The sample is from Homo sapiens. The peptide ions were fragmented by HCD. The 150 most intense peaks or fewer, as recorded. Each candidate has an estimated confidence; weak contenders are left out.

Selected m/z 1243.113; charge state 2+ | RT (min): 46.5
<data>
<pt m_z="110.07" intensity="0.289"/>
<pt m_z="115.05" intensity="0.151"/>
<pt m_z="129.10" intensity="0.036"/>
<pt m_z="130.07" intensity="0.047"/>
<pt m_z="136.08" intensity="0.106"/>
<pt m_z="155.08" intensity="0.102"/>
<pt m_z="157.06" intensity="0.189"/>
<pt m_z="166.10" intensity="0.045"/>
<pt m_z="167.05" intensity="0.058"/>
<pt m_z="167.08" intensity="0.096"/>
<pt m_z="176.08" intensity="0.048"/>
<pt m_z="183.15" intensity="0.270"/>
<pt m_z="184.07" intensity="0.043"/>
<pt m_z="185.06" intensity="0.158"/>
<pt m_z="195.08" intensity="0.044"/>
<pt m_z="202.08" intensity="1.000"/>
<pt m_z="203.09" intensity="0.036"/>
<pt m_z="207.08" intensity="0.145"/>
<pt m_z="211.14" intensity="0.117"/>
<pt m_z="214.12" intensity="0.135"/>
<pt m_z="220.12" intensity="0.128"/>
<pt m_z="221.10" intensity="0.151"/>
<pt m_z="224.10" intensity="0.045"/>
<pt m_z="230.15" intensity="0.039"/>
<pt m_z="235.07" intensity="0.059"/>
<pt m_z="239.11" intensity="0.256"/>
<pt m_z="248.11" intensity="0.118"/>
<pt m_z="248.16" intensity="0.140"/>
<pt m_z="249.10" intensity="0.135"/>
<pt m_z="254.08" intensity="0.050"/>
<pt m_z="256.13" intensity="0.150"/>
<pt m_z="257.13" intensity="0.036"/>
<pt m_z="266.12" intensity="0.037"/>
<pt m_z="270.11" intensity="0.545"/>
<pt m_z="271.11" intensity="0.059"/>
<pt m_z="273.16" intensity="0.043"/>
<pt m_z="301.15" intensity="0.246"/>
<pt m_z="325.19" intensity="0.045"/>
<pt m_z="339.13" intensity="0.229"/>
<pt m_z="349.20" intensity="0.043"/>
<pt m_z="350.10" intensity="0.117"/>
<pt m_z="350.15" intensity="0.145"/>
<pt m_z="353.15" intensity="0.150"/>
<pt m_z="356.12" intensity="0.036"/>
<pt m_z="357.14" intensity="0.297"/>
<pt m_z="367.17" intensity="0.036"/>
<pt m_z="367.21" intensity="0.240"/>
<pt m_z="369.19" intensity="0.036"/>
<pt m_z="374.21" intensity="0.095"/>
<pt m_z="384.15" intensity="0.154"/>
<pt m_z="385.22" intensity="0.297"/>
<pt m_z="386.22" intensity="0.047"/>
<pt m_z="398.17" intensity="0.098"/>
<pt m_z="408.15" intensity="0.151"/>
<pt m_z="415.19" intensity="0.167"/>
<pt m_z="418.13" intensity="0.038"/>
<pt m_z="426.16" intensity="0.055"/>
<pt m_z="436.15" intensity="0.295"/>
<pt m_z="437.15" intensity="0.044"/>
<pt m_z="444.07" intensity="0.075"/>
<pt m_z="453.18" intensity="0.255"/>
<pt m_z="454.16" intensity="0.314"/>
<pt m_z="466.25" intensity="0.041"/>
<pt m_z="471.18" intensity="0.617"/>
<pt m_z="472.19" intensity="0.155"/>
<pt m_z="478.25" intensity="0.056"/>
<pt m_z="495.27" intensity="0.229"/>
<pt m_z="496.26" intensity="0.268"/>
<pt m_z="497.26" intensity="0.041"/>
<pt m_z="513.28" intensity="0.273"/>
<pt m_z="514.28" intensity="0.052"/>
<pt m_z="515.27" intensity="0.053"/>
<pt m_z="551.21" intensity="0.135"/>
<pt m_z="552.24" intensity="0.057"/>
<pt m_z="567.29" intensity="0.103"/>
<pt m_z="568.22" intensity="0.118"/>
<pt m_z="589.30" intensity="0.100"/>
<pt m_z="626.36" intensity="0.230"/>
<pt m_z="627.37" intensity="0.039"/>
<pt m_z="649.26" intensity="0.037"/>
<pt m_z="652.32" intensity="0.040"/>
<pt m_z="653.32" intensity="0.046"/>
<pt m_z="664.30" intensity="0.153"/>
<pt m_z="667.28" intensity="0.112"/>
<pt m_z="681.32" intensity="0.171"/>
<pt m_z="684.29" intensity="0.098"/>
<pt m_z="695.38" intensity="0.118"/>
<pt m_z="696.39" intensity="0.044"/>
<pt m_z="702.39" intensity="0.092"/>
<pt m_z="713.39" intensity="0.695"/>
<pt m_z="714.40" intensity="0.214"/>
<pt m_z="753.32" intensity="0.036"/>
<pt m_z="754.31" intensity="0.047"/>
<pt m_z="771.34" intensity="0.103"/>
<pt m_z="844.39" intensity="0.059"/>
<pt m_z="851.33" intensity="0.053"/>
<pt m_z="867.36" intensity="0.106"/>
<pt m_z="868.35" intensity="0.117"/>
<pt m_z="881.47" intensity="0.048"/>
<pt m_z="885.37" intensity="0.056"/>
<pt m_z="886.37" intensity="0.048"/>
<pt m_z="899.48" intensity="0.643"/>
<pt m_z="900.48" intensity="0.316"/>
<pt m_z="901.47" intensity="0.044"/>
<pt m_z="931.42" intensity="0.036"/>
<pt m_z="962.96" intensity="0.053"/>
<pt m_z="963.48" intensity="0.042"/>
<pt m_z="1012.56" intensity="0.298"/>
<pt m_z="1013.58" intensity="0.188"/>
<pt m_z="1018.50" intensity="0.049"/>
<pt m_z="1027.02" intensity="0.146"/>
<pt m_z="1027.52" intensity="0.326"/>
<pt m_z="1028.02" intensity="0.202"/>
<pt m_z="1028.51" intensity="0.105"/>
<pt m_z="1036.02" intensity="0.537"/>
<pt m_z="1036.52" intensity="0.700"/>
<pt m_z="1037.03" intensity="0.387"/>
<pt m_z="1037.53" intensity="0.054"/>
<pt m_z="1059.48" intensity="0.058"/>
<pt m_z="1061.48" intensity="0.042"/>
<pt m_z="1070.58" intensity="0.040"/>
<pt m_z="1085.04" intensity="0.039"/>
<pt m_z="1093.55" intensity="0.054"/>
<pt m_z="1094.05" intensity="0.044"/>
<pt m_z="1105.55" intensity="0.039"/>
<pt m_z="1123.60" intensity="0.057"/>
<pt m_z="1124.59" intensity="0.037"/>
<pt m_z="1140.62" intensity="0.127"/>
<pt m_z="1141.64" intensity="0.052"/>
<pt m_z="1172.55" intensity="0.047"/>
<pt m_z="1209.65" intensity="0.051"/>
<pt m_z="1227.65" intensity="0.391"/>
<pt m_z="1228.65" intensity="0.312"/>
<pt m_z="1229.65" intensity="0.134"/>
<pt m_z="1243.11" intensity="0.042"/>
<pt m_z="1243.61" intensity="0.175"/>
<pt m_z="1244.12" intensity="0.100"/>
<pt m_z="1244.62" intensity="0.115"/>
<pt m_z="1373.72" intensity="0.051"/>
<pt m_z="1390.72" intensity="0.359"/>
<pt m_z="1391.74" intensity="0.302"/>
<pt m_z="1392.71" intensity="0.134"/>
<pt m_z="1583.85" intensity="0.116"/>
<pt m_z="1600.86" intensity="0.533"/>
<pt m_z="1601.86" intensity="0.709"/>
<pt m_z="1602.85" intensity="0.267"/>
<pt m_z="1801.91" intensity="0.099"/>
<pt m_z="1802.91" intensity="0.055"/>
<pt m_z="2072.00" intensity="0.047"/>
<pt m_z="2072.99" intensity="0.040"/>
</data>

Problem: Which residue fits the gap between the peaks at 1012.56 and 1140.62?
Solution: Subtraction gives 128.06, which matches the residue mass of glutamine (Q) (128.06).

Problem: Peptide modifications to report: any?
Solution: No, nothing to report.

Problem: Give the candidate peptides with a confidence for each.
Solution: SNVNPGDSNPIYSQIWSIQHTK - firm, 99%

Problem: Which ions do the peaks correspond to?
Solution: 248.16 y2, 385.22 y3, 513.28 y4, 626.36 y5, 713.39 y6, 899.48 y7, 1012.56 y8, 1140.62 y9, 1227.65 y10, 1390.72 y11, 1600.86 y13, 1801.91 y15, 901.47 y15++, 1036.02 y18++, 202.08 b2, 301.15 b3, 415.19 b4, 684.29 b7, 771.34 b8, 885.37 b9, 129.10 y1-H2O, 230.15 y2-H2O, 367.21 y3-H2O, 495.27 y4-H2O, 695.38 y6-H2O, 881.47 y7-H2O, 1123.60 y9-NH3, 1209.65 y10-H2O, 1027.02 y18-H2O++, 1027.52 y18-NH3++, 184.07 b2-H2O, 185.06 b2-NH3, 398.17 b4-NH3, 552.24 b6-NH3, 667.28 b7-NH3, 753.32 b8-H2O, 754.31 b8-NH3, 867.36 b9-H2O, 868.35 b9-NH3, 273.16 a3, 1243.11 precursor++, 155.08 int. PG, 183.15 int. PI-CO, 211.14 int. PI, 214.12 int. NV, 221.10 int. HT-H2O, 239.11 int. HT, 270.11 int. PGD, 325.19 int. NPI, 357.14 int. PGDS, 374.21 int. PIY, 384.15 int. NPGD, 471.18 int. PGDSN, 589.30 int. PIYSQ, 110.07 H immonium, 136.08 Y immonium, 203.09 b2 iso1, 271.11 int. PGD iso1, 386.22 y3 iso1, 472.19 int. PGDSN iso1, 514.28 y4 iso1, 627.37 y5 iso1, 696.39 y6-H2O iso1, 714.40 y6 iso1, 900.48 y7 iso1, 1028.02 y18-NH3++ iso1, 1028.51 y18-NH3++ iso2, 1036.52 y18++ iso1, 1037.03 y18++ iso2, 1037.53 y18++ iso3, 1124.59 y9-NH3 iso1, 1141.64 y9 iso1, 1228.65 y10 iso1, 1229.65 y10 iso2, 1601.86 y13 iso1, 1602.85 y13 iso2, 1802.91 y15 iso1

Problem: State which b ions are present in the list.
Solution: b2, b3, b4, b7, b8 and b9.